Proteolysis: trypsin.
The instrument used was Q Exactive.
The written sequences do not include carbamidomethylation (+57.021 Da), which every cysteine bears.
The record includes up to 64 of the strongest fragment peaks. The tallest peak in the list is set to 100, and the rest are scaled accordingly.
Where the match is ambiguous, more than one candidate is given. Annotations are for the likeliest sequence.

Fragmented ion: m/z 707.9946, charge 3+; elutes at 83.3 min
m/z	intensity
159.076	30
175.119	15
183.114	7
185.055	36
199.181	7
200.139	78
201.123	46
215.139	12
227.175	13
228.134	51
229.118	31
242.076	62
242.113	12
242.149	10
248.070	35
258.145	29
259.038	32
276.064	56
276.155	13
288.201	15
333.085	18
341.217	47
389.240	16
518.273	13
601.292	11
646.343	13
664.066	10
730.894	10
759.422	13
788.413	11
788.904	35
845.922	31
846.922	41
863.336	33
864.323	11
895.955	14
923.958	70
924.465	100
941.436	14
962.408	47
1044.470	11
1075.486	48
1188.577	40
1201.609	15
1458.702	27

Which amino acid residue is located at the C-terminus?
Lysine (K).

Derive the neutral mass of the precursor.
2120.962 Da, calculated as (m/z − 1.00728) × 3.

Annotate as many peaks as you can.
276.155 is y2 +EK, 389.240 is y3 +I, 518.273 is y4 +E, 646.343 is y5 +Q, 759.422 is y6 +L, 730.894 is y12^2+, 788.413 is y13^2+ +D, 845.922 is y14^2+ +D, 923.958 is y16^2+ +GV, 276.064 is b2 +DC, 333.085 is b3 +G, 258.145 is y2-H2O, 248.070 is a2, 924.465 is y16^2+ iso1

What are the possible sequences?
DCGVDDRPTFAELQEIEK, 99%

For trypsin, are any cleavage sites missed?
The peptide contains none.

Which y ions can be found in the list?
y2, y3, y4, y5, y6, y12, y13, y14 and y16.